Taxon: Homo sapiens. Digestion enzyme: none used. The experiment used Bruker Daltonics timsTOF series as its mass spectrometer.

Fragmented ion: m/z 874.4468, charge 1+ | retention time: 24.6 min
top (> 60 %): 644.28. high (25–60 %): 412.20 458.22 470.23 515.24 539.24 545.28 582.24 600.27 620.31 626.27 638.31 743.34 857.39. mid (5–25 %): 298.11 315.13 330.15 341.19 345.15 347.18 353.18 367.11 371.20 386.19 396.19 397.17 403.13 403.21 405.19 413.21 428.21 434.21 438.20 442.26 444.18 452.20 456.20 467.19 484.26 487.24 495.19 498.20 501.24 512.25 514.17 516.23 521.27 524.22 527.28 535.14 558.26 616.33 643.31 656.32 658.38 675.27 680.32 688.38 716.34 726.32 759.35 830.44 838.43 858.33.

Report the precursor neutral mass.
Applying (m/z − 1.00728) × 1 yields 873.440 Da.

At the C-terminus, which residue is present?
The residue is leucine or isoleucine (L/I).

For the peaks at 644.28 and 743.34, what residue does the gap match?
The distance between the peaks is 99.06, which fits the residue mass of valine (V), 99.07.

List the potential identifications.
SEIQGEVL - high / SELEGQVL - very low
The evidence is split between these peptides.

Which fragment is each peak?
315.13 int QGE
330.15 b_3
428.21 int EIQG
458.22 b_4
487.24 a_5
498.20 b_5-NH3
515.24 b_5
527.28 y_5-H2O
545.28 y_5
626.27 b_6-H2O
644.28 b_6
658.38 y_6
726.32 b_7-NH3
743.34 b_7
857.39 parent-NH3

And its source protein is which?
BAG family molecular chaperone regulator 5 (BAG5, Q9UL15), residues 377 to 384.

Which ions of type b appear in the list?
b3, b4, b5, b6 and b7.